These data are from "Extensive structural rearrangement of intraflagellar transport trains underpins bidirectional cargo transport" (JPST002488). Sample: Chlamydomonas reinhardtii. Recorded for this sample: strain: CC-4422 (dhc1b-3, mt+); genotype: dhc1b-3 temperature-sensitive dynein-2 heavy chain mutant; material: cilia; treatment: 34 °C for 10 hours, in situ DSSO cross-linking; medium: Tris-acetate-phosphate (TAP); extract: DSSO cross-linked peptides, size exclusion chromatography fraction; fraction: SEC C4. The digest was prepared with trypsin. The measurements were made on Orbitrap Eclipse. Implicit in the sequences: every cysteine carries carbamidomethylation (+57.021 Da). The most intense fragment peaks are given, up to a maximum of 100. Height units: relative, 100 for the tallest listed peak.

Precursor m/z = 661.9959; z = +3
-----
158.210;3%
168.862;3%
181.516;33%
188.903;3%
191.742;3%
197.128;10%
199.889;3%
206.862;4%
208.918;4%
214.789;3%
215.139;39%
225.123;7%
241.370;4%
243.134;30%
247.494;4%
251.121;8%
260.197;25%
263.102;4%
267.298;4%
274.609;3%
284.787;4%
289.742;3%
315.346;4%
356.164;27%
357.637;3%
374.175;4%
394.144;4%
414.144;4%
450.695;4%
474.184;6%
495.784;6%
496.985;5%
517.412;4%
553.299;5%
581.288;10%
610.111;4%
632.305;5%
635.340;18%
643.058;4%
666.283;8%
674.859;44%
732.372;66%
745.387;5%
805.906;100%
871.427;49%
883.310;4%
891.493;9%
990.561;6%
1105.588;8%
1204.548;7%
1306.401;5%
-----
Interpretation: ELMFDSGVDVKQPYDIK
Match probability: 99%
Also possible: none close
Mods: none | Elemental formula: C89H138N20O29S | Calculated mass: 1982.9659 Da | Error: -0.0 ppm | Explained intensity: 75% | Backbone bonds with an ion: 9 of 16 | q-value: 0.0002 | Protein's organism: Chlamydomonas reinhardtii | Measured neutral mass: 1982.966 Da | Stretches of unproven order: E1-L2, S6-V8, K11-Q12, P13-D15, I16-K17
Explained peaks: y2 (260.197), y5 (635.340), y7 (891.493), y8 (990.561), y8^2+ (495.784), y9 (1105.588), y9^2+ (553.299), y12^2+ (674.859), y13^2+ (732.372), y14^2+ (805.906), y15^2+ (871.427), y15^3+ (581.288), b2 (243.134), b3 (374.175), y6-H2O (745.387), b2-H2O (225.123), b3-H2O (356.164), b11-NH3 (1204.548), a2 (215.139), internal FD (263.102), internal MFD (394.144)